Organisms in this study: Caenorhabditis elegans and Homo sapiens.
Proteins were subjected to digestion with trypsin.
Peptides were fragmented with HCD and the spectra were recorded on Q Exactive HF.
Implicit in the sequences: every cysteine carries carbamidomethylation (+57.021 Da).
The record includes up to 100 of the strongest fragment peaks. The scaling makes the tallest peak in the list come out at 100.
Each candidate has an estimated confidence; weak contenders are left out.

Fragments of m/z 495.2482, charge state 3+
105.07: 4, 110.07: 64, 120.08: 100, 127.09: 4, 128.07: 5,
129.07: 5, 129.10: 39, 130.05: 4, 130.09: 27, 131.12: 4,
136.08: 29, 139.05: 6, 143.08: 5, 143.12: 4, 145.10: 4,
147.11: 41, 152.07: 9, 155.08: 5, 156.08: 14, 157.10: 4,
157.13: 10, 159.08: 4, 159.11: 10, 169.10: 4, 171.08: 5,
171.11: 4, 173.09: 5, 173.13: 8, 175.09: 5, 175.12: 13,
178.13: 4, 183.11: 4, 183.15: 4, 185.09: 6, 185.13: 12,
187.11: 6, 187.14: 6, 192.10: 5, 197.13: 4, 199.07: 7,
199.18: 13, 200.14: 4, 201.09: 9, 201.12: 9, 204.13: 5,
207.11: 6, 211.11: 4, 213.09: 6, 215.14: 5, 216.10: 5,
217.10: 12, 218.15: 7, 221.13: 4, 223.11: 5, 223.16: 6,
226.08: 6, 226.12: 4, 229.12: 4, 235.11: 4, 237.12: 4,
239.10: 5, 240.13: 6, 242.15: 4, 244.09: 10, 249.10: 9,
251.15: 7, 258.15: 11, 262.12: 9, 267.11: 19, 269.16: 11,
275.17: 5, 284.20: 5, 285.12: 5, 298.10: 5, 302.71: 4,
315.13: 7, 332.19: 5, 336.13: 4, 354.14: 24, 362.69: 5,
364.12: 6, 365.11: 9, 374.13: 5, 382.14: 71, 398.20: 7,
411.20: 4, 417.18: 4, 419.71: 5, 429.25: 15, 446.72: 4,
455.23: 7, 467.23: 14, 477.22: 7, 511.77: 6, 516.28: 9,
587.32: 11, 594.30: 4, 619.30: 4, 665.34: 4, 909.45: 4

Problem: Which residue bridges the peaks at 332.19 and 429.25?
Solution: With a residue mass of 97.05, proline (P) matches the gap of 97.06.

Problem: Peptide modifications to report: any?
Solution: No, none.

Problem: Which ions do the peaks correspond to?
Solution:
| m/z | ion |
|---|---|
| 147.11 | y(1)+ |
| 275.17 | y(2)+ |
| 332.19 | y(3)+ |
| 429.25 | y(4)+ |
| 516.28 | y(5)+ |
| 587.32 | y(6)+ |
| 362.69 | y(7)++ |
| 419.71 | y(8)++ |
| 909.45 | y(9)+ |
| 455.23 | y(9)++ |
| 511.77 | y(10)++ |
| 262.12 | b(2)+ |
| 129.10 | y(1)-H2O+ |
| 130.09 | y(1)-NH3+ |
| 258.15 | y(2)-NH3+ |
| 411.20 | y(8)-NH3++ |
| 446.72 | y(9)-NH3++ |
| 374.13 | b(3)-NH3+ |
| 315.13 | internal NEA |
| 110.07 | H immonium |
| 120.08 | F immonium |

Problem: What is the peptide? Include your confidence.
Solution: FNEALANHASPGQK (very strong)

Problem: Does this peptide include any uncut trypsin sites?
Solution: No.

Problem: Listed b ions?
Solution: b2.

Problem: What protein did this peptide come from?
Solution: SRP54-type proteins GTP-binding domain-containing protein (CELE_F38A1.8, G4RYA5, Caenorhabditis elegans), residues 553 to 566.